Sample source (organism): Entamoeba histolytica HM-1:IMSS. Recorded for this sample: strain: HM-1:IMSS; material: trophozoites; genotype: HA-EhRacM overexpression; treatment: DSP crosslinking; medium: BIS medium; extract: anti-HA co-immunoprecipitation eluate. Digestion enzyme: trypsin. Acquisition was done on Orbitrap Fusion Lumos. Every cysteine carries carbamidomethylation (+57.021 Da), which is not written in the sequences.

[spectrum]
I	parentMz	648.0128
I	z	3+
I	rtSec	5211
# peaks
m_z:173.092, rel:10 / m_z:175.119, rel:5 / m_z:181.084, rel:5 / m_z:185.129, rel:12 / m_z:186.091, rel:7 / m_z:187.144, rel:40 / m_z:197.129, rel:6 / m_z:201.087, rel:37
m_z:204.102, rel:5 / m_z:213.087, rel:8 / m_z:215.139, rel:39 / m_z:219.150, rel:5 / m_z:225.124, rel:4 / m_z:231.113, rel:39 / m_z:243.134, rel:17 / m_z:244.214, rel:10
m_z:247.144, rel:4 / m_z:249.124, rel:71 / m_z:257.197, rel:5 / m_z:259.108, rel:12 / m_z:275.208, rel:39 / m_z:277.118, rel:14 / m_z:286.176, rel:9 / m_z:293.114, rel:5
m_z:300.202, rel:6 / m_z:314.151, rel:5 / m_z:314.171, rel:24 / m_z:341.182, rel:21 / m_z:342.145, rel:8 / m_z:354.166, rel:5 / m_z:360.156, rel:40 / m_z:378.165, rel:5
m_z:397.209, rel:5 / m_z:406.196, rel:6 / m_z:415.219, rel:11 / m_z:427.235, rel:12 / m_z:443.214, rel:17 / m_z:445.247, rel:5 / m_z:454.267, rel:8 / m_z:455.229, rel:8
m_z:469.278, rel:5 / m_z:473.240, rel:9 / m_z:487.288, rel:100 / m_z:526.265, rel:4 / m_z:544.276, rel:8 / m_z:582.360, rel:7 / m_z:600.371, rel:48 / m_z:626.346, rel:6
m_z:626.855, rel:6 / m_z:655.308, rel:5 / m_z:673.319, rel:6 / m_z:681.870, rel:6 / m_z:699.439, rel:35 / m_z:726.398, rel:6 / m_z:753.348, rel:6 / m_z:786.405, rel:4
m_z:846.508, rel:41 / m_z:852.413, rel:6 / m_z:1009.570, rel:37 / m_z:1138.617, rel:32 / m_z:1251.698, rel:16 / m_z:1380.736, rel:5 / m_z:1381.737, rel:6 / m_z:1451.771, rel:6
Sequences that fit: {"EFTLAEIEYFVLPDKK": "99%"}
Matched intensity: 85%
Bonds covered: 12 of 15
Protein match: glycine--tRNA ligase (EHI_073460, C4LXL0)
Position in protein: 241-256
Organism: Entamoeba histolytica
Observed mass: 1941.017 Da
Ion assignments: 173.092 int AE-CO, 185.129 int LA, 187.144 int TL-CO, 197.129 int TL-H2O, 201.087 int AE, 213.087 int PD, 215.139 int TL, 219.150 int FV-CO, 225.124 int EI-H2O, 243.134 int EI, 247.144 int FV, 249.124 a2+, 257.197 y2-H2O+, 259.108 b2-H2O+, 275.208 y2+, 277.118 b2+, 286.176 int TLA, 293.114 int EY, 314.171 int LAE, 341.182 int PDK, 360.156 b3-H2O+, 378.165 b3+, 406.196 int IEY, 415.219 int TLAE, 443.214 int AEIE, 454.267 int LPDK, 469.278 y4-H2O+, 473.240 b4-H2O+, 487.288 y4+, 544.276 b5-H2O+, 582.360 y5-H2O+, 600.371 y5+, 626.346 y10++, 673.319 b6-H2O+, 681.870 y11-H2O++, 699.439 y6+, 726.398 y12++, 786.405 b7-H2O+, 846.508 y7+, 1009.570 y8+, 1138.617 y9+, 1251.698 y10+, 1380.736 y11+, 1381.737 y11+ iso1, 1451.771 y12+